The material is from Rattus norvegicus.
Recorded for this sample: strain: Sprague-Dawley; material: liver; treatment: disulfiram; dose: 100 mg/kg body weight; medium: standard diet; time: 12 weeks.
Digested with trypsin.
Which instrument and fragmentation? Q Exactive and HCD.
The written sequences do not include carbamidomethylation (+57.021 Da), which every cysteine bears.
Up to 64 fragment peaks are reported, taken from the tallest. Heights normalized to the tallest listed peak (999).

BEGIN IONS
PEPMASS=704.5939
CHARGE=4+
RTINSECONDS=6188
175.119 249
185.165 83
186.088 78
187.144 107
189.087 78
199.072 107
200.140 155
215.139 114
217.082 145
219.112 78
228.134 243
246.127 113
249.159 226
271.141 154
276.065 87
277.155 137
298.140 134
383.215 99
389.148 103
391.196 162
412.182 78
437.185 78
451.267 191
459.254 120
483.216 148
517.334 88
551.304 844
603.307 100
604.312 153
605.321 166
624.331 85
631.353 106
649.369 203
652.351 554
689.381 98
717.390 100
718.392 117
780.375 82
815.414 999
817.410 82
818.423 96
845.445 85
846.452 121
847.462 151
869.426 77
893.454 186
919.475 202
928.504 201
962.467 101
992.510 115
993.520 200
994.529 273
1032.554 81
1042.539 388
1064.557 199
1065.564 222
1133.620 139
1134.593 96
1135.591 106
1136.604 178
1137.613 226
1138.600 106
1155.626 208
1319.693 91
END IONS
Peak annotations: y1+ +R (175.119), y3+ +HA (383.215), y5+ +PA (551.304), y6+ +T (652.351), y7+ +Y (815.414), y8+ +I (928.504), y9+ +N (1042.539), y10+ +L (1155.626), b2+ +LT (215.139), b4+ +VH (451.267), b6+ +PT (649.369), b8+ +PM(ox) (893.454), y10-H2O+ (1137.613), y10-NH3+ (1138.600), b6-H2O+ (631.353), b9-H2O+ (962.467), a2+ (187.144), SE-CO internal (189.087), SE-H2O internal (199.072), LN-CO internal (200.140), SE internal (217.082), LN internal (228.134), LY-CO internal (249.159), DC internal (276.065), LY internal (277.155), DCL internal (389.148), YLN internal (391.196), CLY internal (437.185)
Leading candidate: LTVHPTPM(ox)SEDCLYLNIYTPAHAR (almost certain, 99%)
Modified residues: oxidation on M8
Elemental formula: C124H191N33O38S2
Theoretical neutral mass: 2814.3469 Da
Backbone bonds with an ion: 12 of 23
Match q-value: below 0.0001
Order taken from the database: L1-T2, V3-H4, P5-T6, P7-M8, S9-Y14, P20-A21, H22-A23